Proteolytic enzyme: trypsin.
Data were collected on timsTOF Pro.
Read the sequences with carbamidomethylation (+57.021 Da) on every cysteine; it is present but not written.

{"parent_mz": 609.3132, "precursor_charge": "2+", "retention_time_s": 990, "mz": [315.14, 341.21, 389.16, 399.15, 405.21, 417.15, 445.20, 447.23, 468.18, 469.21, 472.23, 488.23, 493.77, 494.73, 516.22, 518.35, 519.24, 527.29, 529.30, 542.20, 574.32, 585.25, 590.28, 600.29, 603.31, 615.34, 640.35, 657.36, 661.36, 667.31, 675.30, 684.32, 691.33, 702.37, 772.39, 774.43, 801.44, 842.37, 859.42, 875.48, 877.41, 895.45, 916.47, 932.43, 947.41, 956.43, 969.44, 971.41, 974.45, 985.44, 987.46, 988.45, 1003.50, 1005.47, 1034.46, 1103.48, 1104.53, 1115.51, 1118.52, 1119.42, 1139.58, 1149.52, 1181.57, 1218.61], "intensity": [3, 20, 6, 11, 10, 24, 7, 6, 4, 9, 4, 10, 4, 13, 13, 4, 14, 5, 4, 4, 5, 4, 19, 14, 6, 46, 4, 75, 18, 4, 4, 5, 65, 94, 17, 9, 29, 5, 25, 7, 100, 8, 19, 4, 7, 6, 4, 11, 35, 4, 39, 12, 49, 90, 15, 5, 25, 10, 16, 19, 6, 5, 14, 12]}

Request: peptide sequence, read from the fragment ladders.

Precursor m/z 609.3132 at 2+ works out to 1216.612 Da neutral mass.

From a start of water plus a proton (19.018), the y ions read from the C-terminal end:
y? 405.21: +386.19 = an unresolved gap
y? 519.24: +114.03 = N
y? 590.28: +71.04 = A
y? 691.33: +101.05 = T
y? 877.41: +186.08 = W
y? 1005.47: +128.06 = Q
y? 1104.53: +99.06 = V
Delta (MH+ - last y): 113.09 = L/I

b ladder, read from the N-terminal end, beginning with a proton (1.007):
b? 341.21: +340.20 = an unresolved gap
b? 527.29: +186.08 = W

Together the steps give LVQWTAN[386.19 Da], with each open stretch written as its mass. L = Leu or Ile.

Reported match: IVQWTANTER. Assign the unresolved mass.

386.19 = TER (calculated 386.191)
The whole peptide comes to 1216.620 Da, against 1216.612 measured.

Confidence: high, 99%
Peak identities: 341.21 b3 | 405.21 y3 | 494.73 y8-NH3++ | 519.24 y4 | 527.29 b4 | 590.28 y5 | 691.33 y6 | 877.41 y7 | 987.46 y8-H2O | 988.45 y8-NH3 | 1005.47 y8 | 1104.53 y9